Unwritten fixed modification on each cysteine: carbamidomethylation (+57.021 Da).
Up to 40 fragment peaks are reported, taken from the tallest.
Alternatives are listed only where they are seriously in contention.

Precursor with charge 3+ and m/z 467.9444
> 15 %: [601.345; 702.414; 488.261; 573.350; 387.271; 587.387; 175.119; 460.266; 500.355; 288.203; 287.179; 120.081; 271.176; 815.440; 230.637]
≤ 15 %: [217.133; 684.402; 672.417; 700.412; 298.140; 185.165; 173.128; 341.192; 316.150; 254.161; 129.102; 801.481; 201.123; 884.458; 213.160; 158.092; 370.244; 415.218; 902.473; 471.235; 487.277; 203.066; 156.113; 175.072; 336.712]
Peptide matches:
1) PRSFLVDSLVLR - 99%
Modifications: none
Molecular formula: C64H108N18O17
Error: -1.9 ppm
Intensity explained: 91%
Bond coverage: 10 of 11
Precursor neutral mass: 1400.811 Da
Order not shown by the fragments: P1-R2
Peak identities: 120.08 -> imm F, 158.09 -> y1-NH3, 173.13 -> internal-SL-CO, 175.07 -> internal-DS-CO, 175.12 -> y1, 185.17 -> internal-LV-CO, 201.12 -> internal-SL, 203.07 -> internal-DS, 213.16 -> internal-LV, 254.16 -> b2, 271.18 -> y2-NH3, 288.20 -> y2, 298.14 -> internal-DSL-H2O, 316.15 -> internal-DSL, 341.19 -> b3, 370.24 -> y3-NH3, 387.27 -> y3, 415.22 -> internal-LVDS, 460.27 -> a4, 471.24 -> b4-NH3, 488.26 -> b4, 500.36 -> y4, 573.35 -> a5, 587.39 -> y5, 601.35 -> b5, 672.42 -> a6, 684.40 -> y6-H2O, 700.41 -> b6, 702.41 -> y6, 801.48 -> y7, 815.44 -> b7, 884.46 -> b8-H2O, 902.47 -> b8

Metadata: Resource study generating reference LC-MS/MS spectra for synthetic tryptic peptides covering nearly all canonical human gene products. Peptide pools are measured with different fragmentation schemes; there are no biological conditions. Sample conditions: run type: standard. Fragmentation mode: HCD. Material: synthetic peptides.